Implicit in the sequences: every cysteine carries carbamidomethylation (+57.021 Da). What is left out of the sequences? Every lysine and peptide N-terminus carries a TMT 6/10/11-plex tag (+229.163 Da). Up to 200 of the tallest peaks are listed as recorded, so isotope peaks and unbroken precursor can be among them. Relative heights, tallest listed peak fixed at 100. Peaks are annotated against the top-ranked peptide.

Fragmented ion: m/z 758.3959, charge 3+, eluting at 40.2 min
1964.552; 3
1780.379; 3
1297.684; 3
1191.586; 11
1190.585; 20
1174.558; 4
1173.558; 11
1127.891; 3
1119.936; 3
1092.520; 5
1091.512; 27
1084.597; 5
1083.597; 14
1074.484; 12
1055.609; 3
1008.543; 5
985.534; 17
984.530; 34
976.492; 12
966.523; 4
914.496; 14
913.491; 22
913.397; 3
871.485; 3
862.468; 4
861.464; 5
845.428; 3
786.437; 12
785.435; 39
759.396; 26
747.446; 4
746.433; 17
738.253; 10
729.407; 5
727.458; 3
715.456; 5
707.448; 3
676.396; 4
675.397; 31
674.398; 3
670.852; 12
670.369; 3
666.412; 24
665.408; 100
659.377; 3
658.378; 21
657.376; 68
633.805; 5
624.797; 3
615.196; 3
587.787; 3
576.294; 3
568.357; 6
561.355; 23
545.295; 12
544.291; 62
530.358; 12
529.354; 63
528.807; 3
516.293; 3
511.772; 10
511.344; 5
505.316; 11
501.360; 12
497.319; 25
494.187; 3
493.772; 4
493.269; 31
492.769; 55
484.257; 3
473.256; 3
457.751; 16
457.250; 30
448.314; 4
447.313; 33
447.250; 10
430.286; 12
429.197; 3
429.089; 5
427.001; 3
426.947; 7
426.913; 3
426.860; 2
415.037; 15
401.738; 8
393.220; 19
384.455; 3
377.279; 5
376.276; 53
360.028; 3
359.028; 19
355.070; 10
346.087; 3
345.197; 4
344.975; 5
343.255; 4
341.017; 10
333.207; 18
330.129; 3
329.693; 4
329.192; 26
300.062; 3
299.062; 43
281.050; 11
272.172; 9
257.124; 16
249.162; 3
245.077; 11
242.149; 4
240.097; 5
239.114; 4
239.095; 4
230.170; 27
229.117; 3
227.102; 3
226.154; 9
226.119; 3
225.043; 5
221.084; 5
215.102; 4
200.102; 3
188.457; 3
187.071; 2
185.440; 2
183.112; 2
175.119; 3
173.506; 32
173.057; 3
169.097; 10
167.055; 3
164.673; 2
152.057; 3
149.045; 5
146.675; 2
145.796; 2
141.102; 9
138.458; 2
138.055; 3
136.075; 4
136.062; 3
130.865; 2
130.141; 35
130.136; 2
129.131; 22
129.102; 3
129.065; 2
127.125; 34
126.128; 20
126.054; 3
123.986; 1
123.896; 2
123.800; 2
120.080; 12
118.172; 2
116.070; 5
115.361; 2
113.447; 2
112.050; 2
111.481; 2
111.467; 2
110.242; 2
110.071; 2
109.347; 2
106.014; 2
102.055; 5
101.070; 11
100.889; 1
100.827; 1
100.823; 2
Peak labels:
* 376.28 = y1 +K
* 447.31 = y2 +A
* 561.36 = y3 +N
* 675.40 = y4 +N
* 746.43 = y5 +A
* 861.46 = y6 +D
* 976.49 = y7 +D
* 1091.51 = y8 +D
* 1190.59 = y9 +V
* 345.20 = b1 +D
* 473.26 = b2 +Q
* 544.29 = b3 +A
* 657.38 = b4 +L
* 785.44 = b5 +Q
* 913.49 = b6 +Q
* 984.53 = b7 +A
* 1083.60 = b8 +V
* 1297.68 = b10 +VD
* 430.29 = y2-NH3
* 729.41 = y5-NH3
* 1074.48 = y8-NH3
* 1173.56 = y9-NH3
* 966.52 = b7-H2O
* 516.29 = a3
* 1055.61 = a8
* 330.13 = internal VDD
* 346.09 = internal DDD
* 429.20 = internal VVDD
* 101.07 = imm Q
* 230.17 = cleaved tag
* 126.13 = reporter ion
* 127.13 = reporter ion
* 129.13 = reporter ion
* 130.14 = reporter ion
* 130.14 = reporter ion
* 377.28 = y1 isotope
* 448.31 = y2 isotope
* 545.30 = b3 isotope
* 658.38 = b4 isotope
* 659.38 = b4 2nd isotope
* 676.40 = y4 isotope
* 786.44 = b5 isotope
* 862.47 = y6 isotope
* 914.50 = b6 isotope
* 985.53 = b7 isotope
* 1084.60 = b8 isotope
* 1092.52 = y8 isotope
* 1174.56 = y9-NH3 isotope
* 1191.59 = y9 isotope
Matches: {"DQALQQAVVDDDANNAK": "99%"}
Theoretical neutral mass: 2272.1701 Da
Precursor mass error: -1.9 ppm
Explained intensity: 44%
Taxon: Homo sapiens
Observed mass: 2272.166 Da
Order taken from the database: none

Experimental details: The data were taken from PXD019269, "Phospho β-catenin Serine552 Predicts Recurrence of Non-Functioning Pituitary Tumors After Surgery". Organism(s): Homo sapiens. Conditions of this sample: material: pituitary tumour tissue; clinical group: non-functioning pituitary tumour; extract: TiO2 phosphopeptide enrichment; tmt channels: non-invasive/non-recurrent (126), invasive (127, 129), recurrent (130); fraction: bRPLC fraction 9. Enzyme: trypsin. Run on LTQ Orbitrap, fragmented with HCD.